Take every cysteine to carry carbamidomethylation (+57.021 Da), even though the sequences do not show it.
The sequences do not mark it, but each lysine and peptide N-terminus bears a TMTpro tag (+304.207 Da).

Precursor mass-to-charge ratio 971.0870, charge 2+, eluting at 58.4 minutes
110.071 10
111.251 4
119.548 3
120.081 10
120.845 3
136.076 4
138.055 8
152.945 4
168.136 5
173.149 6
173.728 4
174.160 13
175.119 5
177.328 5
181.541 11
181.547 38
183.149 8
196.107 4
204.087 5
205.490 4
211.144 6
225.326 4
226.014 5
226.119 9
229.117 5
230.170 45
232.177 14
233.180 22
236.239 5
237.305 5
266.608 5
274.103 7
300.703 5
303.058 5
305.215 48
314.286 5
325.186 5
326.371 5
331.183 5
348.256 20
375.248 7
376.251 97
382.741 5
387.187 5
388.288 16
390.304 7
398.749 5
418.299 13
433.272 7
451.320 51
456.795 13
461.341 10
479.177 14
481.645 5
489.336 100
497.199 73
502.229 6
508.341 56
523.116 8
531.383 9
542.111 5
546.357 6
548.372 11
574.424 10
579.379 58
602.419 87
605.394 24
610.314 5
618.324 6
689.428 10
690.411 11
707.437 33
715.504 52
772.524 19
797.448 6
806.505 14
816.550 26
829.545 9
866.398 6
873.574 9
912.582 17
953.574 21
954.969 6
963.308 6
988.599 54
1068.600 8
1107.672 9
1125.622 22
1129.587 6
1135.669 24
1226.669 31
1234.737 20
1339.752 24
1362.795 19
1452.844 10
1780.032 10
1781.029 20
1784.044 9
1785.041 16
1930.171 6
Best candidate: ALLLTGDFVQAGK, probability 99%
Elemental formula: C77[13C]14H151N17[15N]4O24
Theoretical neutral mass: 1940.1592 Da
Cleavages seen: 12 of 12
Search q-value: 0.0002
Protein: Large ribosomal subunit protein mL46 (Mrpl46, Q9EQI8)
Measured neutral mass: 1940.159 Da
Stretches of unproven order: none
Explained peaks: 489.336 = b2; 376.251 = b1; 602.419 = b3; 579.379 = y3; 508.341 = y2; 988.599 = b7; 715.504 = b4; 451.320 = y1; 305.215 = tag ion; 707.437 = y4; 1226.669 = y9; 816.550 = b5; 1135.669 = b8; 1339.752 = y10; 1125.622 = y8; 953.574 = y6; 1234.737 = b9; 348.256 = a1; 1362.795 = b10; 806.505 = y5; 690.411 = y4-NH3; 120.081 = imm F; 461.341 = a2; 689.428 = y4-H2O; 574.424 = a3; 1452.844 = y11; 873.574 = b6; 1107.672 = a8; 1068.600 = y7; 274.103 = TGD internal; 387.187 = LTGD internal

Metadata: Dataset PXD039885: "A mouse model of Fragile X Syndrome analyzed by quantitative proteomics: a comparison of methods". Organism: Mus musculus. The sample: material: cerebellum; tmt mix: wild type and Fmr1 knockout. Proteolysis was carried out with trypsin. Which instrument and fragmentation? Orbitrap Eclipse and HCD.